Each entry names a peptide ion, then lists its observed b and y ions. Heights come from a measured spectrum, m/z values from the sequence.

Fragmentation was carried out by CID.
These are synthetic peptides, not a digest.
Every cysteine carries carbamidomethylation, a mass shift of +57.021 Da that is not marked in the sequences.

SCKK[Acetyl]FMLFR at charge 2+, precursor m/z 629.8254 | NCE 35
[
- 248.070  14 (b2+)
- 283.660  2 (y4++)
- 322.187  21 (y2+)
- 357.194  2 (y5++)
- 376.165  8 (b3+)
- 412.693  3 (b6++)
- 435.271  25 (y3+)
- 442.247  4 (y6++)
- 469.235  2 (b7++)
- 506.294  70 (y7++)
- 542.770  3 (b8++)
- 546.270  43 (b4+)
- 566.312  33 (y4+)
- 586.309  25 (y8++)
- 693.339  12 (b5+)
- 713.380  100 (y5+)
- 824.379  15 (b6+)
- 883.486  100 (y6+)
- 937.463  17 (b7+)
- 1011.581  41 (y7+)
- 1084.532  15 (b8+)
]

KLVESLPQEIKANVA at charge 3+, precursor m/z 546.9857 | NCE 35
[
- 341.255  3 (b3+)
- 384.237  1 (b7++)
- 448.266  8 (b8++)
- 470.297  4 (b4+)
- 485.272  76 (y9++)
- 502.298  21 (y5+)
- 512.787  23 (b9++)
- 557.329  4 (b5+)
- 569.329  9 (b10++)
- 585.330  3 (y11++)
- 615.382  13 (y6+)
- 633.377  4 (b11++)
- 649.851  7 (y12++)
- 668.895  4 (b12++)
- 670.413  51 (b6+)
- 699.385  7 (y13++)
- 725.917  59 (b13++)
- 744.425  17 (y7+)
- 755.927  4 (y14++)
- 767.466  4 (b7+)
- 775.451  100 (b14++)
- 872.484  1 (y8+)
- 895.525  3 (b8+)
- 1024.567  1 (b9+)
- 1137.651  4 (b10+)
]

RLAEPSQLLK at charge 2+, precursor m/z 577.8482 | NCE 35
[
- 260.197  23 (y2+)
- 270.192  3 (b2+)
- 284.166  2 (b5++)
- 294.689  7 (y5++)
- 327.682  9 (b6++)
- 341.230  8 (b3+)
- 373.281  12 (y3+)
- 391.711  6 (b7++)
- 443.256  1 (y8++)
- 448.253  46 (b8++)
- 470.272  80 (b4+)
- 501.340  3 (y4+)
- 504.795  12 (b9++)
- 567.325  3 (b5+)
- 588.372  1 (y5+)
- 654.357  8 (b6+)
- 685.424  48 (y6+)
- 782.416  89 (b7+)
- 814.467  2 (y7+)
- 885.504  4 (y8+)
- 895.500  100 (b8+)
- 998.588  7 (y9+)
- 1008.584  83 (b9+)
]

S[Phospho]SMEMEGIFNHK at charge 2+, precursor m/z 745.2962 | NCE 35
[
- 255.038  3 (b2+)
- 284.172  9 (y2+)
- 358.198  4 (y6++)
- 386.078  6 (b3+)
- 398.215  23 (y3+)
- 422.719  2 (y7++)
- 488.239  6 (y8++)
- 515.121  9 (b4+)
- 545.283  70 (y4+)
- 552.761  19 (y9++)
- 618.281  100 (y10++)
- 658.367  14 (y5+)
- 661.797  15 (y11++)
- 672.243  28 (b11++)
- 715.389  73 (y6+)
- 775.204  5 (b6+)
- 832.225  2 (b7+)
- 844.431  38 (y7+)
- 945.309  7 (b8+)
- 975.472  61 (y8+)
- 1092.378  3 (b9+)
- 1104.514  12 (y9+)
- 1343.480  9 (b11+)
]

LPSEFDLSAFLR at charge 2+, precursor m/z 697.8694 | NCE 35
[
- 211.144  2 (b2+)
- 288.203  4 (y2+)
- 298.176  3 (b3+)
- 411.229  2 (y7++)
- 427.219  6 (b4+)
- 435.271  7 (y3+)
- 484.764  2 (y8++)
- 506.309  9 (y4+)
- 549.285  3 (y9++)
- 574.287  9 (b5+)
- 592.801  6 (y10++)
- 593.341  23 (y5+)
- 641.327  100 (y11++)
- 689.314  38 (b6+)
- 706.425  17 (y6+)
- 802.398  5 (b7+)
- 821.452  26 (y7+)
- 889.430  9 (b8+)
- 968.520  29 (y8+)
- 1097.563  8 (y9+)
- 1107.536  3 (b10+)
- 1184.595  26 (y10+)
- 1220.620  3 (b11+)
- 1281.647  3 (y11+)
]

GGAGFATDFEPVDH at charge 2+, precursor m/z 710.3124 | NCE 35
[
- 243.109  4 (b4+)
- 271.104  6 (y2+)
- 370.172  2 (y3+)
- 390.177  20 (b5+)
- 461.214  20 (b6+)
- 467.225  71 (y4+)
- 515.727  2 (y9++)
- 562.262  9 (b7+)
- 589.262  4 (y10++)
- 596.267  20 (y5+)
- 617.772  15 (y11++)
- 653.291  7 (y12++)
- 677.289  17 (b8+)
- 681.802  9 (y13++)
- 743.336  35 (y6+)
- 824.357  14 (b9+)
- 858.363  53 (y7+)
- 953.400  44 (b10+)
- 959.411  100 (y8+)
- 1030.448  84 (y9+)
- 1149.521  4 (b12+)
- 1177.516  10 (y10+)
- 1234.537  3 (y11+)
- 1264.548  8 (b13+)
]